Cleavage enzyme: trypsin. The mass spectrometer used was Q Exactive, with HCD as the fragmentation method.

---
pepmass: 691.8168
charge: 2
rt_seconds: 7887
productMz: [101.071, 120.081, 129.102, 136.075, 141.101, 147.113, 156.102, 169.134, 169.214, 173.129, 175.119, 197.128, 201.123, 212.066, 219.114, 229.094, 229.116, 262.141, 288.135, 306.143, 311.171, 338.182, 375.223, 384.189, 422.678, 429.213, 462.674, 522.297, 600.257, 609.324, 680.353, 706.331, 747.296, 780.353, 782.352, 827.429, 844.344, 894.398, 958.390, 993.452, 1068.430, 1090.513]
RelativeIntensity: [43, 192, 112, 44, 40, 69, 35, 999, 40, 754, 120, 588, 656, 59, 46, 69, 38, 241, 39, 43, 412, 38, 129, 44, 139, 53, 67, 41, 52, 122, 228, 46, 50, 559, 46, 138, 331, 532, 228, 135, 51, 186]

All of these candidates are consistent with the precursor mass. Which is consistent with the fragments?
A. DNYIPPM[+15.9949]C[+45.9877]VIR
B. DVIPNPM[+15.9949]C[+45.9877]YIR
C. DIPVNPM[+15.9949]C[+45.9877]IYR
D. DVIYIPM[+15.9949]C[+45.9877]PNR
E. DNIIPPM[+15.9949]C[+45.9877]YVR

Select C (DIPVNPM[+15.9949]C[+45.9877]IYR).

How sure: firm
Ion assignments: imm Y = 136.08, y1 = 175.12, a2 = 201.12, b2 = 229.12, int. PVN = 311.17, y2 = 338.18, y6^2 = 422.68, y4 = 600.26, y5 = 747.30, y6-CH4SO = 780.35, y6 = 844.34, y7-CH4SO = 894.40, y7 = 958.39, y9-CH4SO = 1090.51